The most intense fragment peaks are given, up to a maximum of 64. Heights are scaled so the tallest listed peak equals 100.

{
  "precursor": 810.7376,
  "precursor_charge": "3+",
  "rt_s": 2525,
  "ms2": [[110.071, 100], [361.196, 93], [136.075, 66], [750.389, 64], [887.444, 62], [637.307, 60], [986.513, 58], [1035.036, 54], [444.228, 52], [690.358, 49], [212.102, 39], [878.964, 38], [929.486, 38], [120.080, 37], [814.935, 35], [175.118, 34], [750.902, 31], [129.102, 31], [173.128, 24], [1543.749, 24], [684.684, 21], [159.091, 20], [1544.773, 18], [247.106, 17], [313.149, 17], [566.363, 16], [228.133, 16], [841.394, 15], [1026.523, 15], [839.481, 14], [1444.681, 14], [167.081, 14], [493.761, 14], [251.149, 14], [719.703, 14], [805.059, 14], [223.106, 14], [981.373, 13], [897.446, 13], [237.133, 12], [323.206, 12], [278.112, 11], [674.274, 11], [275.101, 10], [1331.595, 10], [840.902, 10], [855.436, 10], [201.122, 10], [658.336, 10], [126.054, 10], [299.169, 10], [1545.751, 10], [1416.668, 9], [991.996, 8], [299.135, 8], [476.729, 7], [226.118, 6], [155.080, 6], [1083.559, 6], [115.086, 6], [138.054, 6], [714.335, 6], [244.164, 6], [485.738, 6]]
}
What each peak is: 110.071: imm H; 120.080: imm F; 136.075: imm Y; 159.091: imm W; 173.128: internal-SI-CO; 175.118: y(1); 201.122: internal-SI; 212.102: internal-PN; 237.133: internal-VH; 247.106: a(2); 251.149: internal-HL; 275.101: b(2); 299.135: internal-SPN; 313.149: internal-PNT; 361.196: y(2); 444.228: y(6)++; 493.761: y(7)++; 637.307: y(4); 674.274: b(6); 690.358: y(17)+++; 714.335: b(13)-NH3++; 750.389: y(5); 750.902: y(12)++; 805.059: parent-NH3+++; 814.935: y(13)++; 840.902: b(15)++; 878.964: y(14)++; 887.444: y(6); 897.446: b(16)++; 929.486: y(15)++; 986.513: y(7); 1026.523: y(17)-NH3++; 1035.036: y(17)++; 1331.595: b(12); 1444.681: b(13); 1543.749: b(14)
Peptide candidates:
* [Gln->pyro-Glu]-QYSPNTQQGRTSIVHLFEWR: 99%
Precursor mass error: +1.4 ppm | Backbone bonds with an ion: 13 of 19 | Measured neutral mass: 2429.191 Da | Stretches of unproven order: Q1-Y2, P4-N5, G9-S12, F17-E18

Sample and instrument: Biological source: Homo sapiens. Sample details: material: urine; clinical group: healthy; extract: protein fraction (ultrafiltration retentate, digested); fraction: fraction 7-9; method: LC-MS/MS, Q Exactive. Fragmentation method: HCD.